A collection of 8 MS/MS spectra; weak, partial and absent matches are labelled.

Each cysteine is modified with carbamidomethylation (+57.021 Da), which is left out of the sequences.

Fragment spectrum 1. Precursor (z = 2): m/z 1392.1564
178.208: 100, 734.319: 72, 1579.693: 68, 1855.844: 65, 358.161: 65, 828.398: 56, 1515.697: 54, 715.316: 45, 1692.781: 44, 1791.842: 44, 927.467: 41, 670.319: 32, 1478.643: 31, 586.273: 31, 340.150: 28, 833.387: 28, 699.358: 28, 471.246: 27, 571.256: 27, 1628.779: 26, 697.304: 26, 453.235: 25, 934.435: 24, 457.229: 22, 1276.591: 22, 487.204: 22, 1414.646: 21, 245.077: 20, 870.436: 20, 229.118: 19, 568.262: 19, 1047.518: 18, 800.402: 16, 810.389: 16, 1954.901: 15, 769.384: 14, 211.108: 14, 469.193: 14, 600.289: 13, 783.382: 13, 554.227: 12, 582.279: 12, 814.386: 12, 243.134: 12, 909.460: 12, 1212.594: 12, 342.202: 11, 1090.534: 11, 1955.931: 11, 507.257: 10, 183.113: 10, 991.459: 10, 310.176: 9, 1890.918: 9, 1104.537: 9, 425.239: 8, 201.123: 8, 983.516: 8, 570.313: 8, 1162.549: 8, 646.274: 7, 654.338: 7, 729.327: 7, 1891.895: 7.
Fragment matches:
201.12	a2
211.11	b2-H2O
229.12	b2
243.13	internal-EL
245.08	internal-DE
310.18	y2
340.15	b3-H2O
342.20	internal-VEL
358.16	b3
453.24	b4-H2O
457.23	internal-VELD
471.25	b4
487.20	internal-ELDE
507.26	y4-CH4SO
554.23	y4-NH3
568.26	b5-H2O
571.26	y4
586.27	b5
670.32	y5-CH4SO
697.30	b6-H2O
715.32	b6
734.32	y5
769.38	y6-CH4SO
800.40	a7
810.39	b7-H2O
828.40	b7
833.39	y6
870.44	y7-CH4SO
909.46	b8-H2O
927.47	b8
934.44	y7
983.52	y8-CH4SO
1047.52	y8
1090.53	b9
1162.55	y9
1212.59	y10-CH4SO
1276.59	y10
1414.65	y12-CH4SO
1478.64	y12
1515.70	y13-CH4SO
1579.69	y13
1628.78	y14-CH4SO
1692.78	y14
1791.84	y15-CH4SO
1855.84	y15
1890.92	y16-CH4SO
1891.90	y16-CH4SO+i
1954.90	y16
1955.93	y16+i
Call: EVELDELVYITSDNDLTVYNM(+15.99)YK as its M+1 isotope (prob. 99%)

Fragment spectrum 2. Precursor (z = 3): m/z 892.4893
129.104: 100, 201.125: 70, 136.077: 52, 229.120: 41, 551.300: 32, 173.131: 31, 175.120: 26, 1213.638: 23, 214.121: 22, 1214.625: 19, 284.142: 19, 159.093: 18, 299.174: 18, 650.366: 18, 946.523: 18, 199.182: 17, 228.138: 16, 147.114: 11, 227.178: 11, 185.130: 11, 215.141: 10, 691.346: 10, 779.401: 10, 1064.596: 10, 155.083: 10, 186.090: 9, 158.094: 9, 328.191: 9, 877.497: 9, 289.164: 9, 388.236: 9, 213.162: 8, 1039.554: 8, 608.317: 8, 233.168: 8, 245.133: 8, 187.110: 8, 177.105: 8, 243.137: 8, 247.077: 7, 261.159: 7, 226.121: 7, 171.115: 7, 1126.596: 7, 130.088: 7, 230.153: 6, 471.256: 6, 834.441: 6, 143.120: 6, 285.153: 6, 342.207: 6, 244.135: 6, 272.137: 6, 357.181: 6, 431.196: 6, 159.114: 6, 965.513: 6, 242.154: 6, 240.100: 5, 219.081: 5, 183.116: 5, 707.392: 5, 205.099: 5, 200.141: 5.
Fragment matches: no assignments
Call: none found

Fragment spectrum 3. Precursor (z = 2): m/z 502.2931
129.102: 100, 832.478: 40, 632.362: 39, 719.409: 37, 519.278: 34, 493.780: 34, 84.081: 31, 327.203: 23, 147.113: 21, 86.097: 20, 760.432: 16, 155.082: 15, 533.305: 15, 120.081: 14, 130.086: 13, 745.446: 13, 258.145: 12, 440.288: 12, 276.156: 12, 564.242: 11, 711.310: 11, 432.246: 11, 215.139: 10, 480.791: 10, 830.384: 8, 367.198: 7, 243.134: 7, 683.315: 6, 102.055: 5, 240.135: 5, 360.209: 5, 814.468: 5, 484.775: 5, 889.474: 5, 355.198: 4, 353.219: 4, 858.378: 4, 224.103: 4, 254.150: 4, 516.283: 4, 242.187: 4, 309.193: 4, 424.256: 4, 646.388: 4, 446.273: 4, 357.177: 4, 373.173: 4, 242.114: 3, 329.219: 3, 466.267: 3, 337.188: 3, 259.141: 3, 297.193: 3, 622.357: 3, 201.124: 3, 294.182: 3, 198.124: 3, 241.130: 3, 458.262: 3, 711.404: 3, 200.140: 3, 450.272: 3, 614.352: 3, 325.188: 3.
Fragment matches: no assignments
Call: no peptide assigned

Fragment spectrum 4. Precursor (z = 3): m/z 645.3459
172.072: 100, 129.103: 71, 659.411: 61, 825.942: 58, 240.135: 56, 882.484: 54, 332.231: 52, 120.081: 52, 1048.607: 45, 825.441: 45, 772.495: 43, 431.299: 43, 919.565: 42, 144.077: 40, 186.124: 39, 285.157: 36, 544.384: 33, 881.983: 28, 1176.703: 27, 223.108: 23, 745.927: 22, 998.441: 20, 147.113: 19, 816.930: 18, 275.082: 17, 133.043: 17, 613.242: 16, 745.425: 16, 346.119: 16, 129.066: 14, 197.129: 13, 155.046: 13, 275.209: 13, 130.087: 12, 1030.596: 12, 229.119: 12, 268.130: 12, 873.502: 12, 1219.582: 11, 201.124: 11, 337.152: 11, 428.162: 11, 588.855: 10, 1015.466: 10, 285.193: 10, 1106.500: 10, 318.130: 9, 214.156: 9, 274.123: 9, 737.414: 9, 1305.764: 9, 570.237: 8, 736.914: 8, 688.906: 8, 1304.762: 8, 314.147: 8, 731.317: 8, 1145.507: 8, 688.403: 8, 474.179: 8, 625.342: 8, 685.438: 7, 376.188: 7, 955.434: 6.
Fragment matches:
120.08	imm F
129.10	y1-H2O
130.09	y1-NH3
133.04	imm C(cam)
147.11	y1
186.12	internal-GK
201.12	internal-LD-CO
229.12	internal-LD
274.12	internal-IC
275.08	internal-CN
275.21	y2
285.19	internal-VGK
314.15	internal-NAQ
332.23	y3
346.12	internal-CNA
376.19	internal-FLD
431.30	y4
474.18	internal-CNAQ
544.38	y5
588.86	y10²⁺
659.41	y6
688.40	y12²⁺
688.91	y12²⁺+i
736.91	y13-NH3²⁺
737.41	y13-NH3²⁺+i
745.43	y13²⁺
745.93	y13²⁺+i
772.50	y7
816.93	y14-NH3²⁺
825.44	y14²⁺
825.94	y14²⁺+i
881.98	y15²⁺
882.48	y15²⁺+i
919.57	y8
1030.60	y9-H2O
1048.61	y9
1176.70	y10
1304.76	y11
1305.76	y11+i
Call: (+42.01)-QICNAQKEFLDIVGKK as its M+1 isotope (prob. 85%); alternatively (+42.01)-Q(+0.98)ICNAQKEFLDIVGKK (prob. 10%)

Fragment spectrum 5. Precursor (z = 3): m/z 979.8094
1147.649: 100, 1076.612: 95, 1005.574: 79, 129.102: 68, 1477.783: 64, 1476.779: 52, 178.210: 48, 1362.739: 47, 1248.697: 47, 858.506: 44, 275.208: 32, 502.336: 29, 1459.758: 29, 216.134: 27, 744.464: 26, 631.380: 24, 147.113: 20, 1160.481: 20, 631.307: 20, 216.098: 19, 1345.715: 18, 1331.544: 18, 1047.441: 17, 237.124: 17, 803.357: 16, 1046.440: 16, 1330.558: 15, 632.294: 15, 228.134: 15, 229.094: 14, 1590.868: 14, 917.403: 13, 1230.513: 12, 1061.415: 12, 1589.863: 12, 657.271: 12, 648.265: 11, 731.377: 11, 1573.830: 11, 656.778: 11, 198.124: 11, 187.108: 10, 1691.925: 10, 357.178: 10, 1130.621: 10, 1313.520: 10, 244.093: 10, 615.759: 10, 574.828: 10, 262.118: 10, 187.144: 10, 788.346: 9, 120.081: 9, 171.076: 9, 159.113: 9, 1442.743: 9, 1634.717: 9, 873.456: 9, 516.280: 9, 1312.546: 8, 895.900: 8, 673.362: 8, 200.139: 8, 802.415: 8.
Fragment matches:
120.08	imm F
129.10	y1-H2O
147.11	y1
159.11	a2
187.11	b2
198.12	internal-SK-H2O
200.14	internal-LN-CO
216.10	internal-NT
216.13	internal-SK
228.13	internal-LN
229.09	internal-NN
244.09	internal-NE
262.12	internal-FN
275.21	y2
357.18	internal-NLE
502.34	y4
516.28	b5
631.31	b6
631.38	y5
673.36	y12-NH3²⁺
744.46	y6
788.35	b15²⁺
803.36	b8
858.51	y7
895.90	b17²⁺
917.40	b9
1005.57	y8
1046.44	b10
1047.44	b10+i
1076.61	y9
1130.62	y10-NH3
1147.65	y10
1160.48	b11
1248.70	y11
1330.56	b13-H2O
1331.54	b13-NH3
1345.72	y12-NH3
1362.74	y12
1459.76	y13-NH3
1476.78	y13
1477.78	y13+i
1589.86	y14
1590.87	y14+i
Call: VSSKNDGN(+0.98)NENSTLNNTAAFNLENIKK (prob. 75%); alternatively VSSKN(+0.98)DGNNENSTLNNTAAFNLENIKK (prob. 15%); alternatively VSSKNDGNN(+0.98)ENSTLNNTAAFNLENIKK (prob. 10%)

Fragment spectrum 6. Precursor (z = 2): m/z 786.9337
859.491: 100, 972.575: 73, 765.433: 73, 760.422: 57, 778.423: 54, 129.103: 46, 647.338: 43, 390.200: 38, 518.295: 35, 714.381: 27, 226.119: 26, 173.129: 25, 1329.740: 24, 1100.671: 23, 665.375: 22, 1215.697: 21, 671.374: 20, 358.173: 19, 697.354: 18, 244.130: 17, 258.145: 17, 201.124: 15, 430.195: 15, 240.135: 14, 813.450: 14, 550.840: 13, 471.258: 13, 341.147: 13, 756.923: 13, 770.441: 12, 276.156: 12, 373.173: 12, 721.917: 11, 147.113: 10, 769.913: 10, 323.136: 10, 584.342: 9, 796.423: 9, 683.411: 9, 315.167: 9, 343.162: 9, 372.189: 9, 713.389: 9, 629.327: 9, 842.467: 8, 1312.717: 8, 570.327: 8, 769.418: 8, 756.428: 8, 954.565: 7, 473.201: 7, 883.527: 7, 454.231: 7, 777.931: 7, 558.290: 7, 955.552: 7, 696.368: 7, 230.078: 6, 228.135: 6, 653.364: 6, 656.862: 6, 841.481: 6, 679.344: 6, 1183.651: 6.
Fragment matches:
129.10	y1-H2O
147.11	y1
244.13	internal-DK
258.15	y2-H2O
276.16	y2
372.19	y3-H2O
373.17	y3-NH3
390.20	y3
518.30	y4
550.84	y9²⁺
629.33	y5-H2O
647.34	y5
656.86	y11-H2O²⁺
760.42	y6
777.93	p-H2O²⁺
778.42	p-NH3²⁺
841.48	y7-H2O
842.47	y7-NH3
859.49	y7
954.57	y8-H2O
955.55	y8-NH3
972.58	y8
1100.67	y9
1183.65	b10
1215.70	y10
1312.72	y11-H2O
Call: (+42.01)-SIN(+0.98)DKIVIEKNEK (prob. 55%); alternatively (+42.01)-SINDKIVIEKNEK as its M+1 isotope (prob. 30%)

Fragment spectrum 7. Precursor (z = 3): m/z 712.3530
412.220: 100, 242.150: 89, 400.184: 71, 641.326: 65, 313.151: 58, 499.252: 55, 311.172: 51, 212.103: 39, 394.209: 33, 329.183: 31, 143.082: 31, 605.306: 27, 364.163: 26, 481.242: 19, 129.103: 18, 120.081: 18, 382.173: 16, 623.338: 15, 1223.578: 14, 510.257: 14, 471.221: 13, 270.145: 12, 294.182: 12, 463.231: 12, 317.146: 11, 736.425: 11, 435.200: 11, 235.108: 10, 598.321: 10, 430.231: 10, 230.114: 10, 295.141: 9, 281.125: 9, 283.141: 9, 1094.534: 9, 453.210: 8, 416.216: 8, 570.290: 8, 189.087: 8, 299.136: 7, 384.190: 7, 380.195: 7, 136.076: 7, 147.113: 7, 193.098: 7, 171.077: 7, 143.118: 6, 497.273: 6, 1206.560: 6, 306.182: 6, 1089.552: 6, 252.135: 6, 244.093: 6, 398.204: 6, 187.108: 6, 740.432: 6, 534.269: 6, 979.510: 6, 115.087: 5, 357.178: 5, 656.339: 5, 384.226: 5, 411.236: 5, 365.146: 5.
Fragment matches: no assignments
Call: no confident match

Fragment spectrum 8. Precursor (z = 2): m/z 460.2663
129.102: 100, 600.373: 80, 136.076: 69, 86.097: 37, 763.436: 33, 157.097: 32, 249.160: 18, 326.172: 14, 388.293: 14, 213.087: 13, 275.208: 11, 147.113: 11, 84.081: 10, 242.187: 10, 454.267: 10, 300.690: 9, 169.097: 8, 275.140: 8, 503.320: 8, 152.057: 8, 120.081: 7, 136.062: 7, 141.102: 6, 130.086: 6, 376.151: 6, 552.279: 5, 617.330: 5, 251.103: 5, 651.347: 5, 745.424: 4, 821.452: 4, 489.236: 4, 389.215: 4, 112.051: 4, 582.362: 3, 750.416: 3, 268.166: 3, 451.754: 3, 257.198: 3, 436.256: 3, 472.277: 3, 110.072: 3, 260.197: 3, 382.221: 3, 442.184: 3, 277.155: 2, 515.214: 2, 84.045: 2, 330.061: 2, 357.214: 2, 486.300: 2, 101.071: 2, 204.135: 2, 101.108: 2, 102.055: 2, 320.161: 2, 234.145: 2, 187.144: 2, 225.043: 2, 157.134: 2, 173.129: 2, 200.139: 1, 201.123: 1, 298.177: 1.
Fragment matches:
84.08	imm K-NH3
86.10	imm L/I
101.11	imm K
129.10	y1-H2O
130.09	y1-NH3
136.08	imm Y
147.11	y1
213.09	internal-PD
242.19	internal-LK
257.20	y2-H2O
275.21	y2
300.69	y5²⁺
326.17	internal-PDL
357.21	internal-DLK
376.15	internal-YPD
382.22	y6²⁺
388.29	y3
454.27	internal-PDLK
489.24	internal-YPDL
503.32	y4
582.36	y5-H2O
600.37	y5
745.42	y6-H2O
763.44	y6
Call: (+42.01)-IYPDLKK as its M+1 isotope (prob. 90%)

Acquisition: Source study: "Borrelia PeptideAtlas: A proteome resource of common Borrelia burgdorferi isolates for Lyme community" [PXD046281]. Biological source: Borreliella burgdorferi.